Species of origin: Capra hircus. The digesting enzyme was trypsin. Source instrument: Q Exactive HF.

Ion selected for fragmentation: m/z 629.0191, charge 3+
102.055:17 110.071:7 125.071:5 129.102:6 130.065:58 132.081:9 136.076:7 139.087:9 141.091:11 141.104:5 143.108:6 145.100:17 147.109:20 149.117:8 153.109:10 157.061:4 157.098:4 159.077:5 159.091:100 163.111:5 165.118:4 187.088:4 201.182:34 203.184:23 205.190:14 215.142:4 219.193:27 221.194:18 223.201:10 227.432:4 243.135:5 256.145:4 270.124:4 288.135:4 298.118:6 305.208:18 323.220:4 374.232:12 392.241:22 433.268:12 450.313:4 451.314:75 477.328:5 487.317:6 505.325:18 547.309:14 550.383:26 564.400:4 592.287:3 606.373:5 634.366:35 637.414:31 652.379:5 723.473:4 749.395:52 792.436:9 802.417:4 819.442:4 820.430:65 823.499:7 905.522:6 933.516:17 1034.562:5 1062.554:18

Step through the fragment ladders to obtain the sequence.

Charge 3+ and m/z 629.0191 put the neutral mass of the precursor at 1884.035 Da.

The y series goes from the C-terminus, and its starting value is water plus a proton (19.018):
y1 451.314: +432.296 = K(+304.21)
y2 550.383: +99.069 = V
y3 637.414: +87.031 = S
y4 823.499: +186.085 = W
From the last y ion up to MH+: 1061.54 = a gap, not read here

b fragments, read from the N-terminus, starting with one proton (1.007):
b1 392.241: +391.234 = S with the terminal +304.21
b2 505.325: +113.084 = L/I
b3 634.366: +129.041 = E
b4 749.395: +115.029 = possibly D
b5 820.430: +71.035 = A
b6 933.516: +113.086 = L/I
b7 1062.554: +129.038 = E

Sequence with mass gaps: [+304.2054]-SLE(115.029 Da)ALEWSVK[+304.2054]. Mass does not tell L from I, so L stands for either.

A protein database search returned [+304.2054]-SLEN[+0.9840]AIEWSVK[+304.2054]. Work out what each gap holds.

N[+0.9840] weighs 115.027, for the gap of 115.029.
Peptide mass: 1884.045 Da (calculated).

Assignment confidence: confident
What each peak is:
451.31: y_1
550.38: y_2
637.41: y_3
823.50: y_4
392.24: b_1
505.33: b_2
634.37: b_3
749.40: b_4
820.43: b_5
933.52: b_6
1062.55: b_7
487.32: b_2-H2O
802.42: b_5-H2O
477.33: a_2
606.37: a_3
792.44: a_5
905.52: a_6
1034.56: a_7
243.14: LE internal
102.06: imm. E
159.09: imm. W
305.21: cleaved tag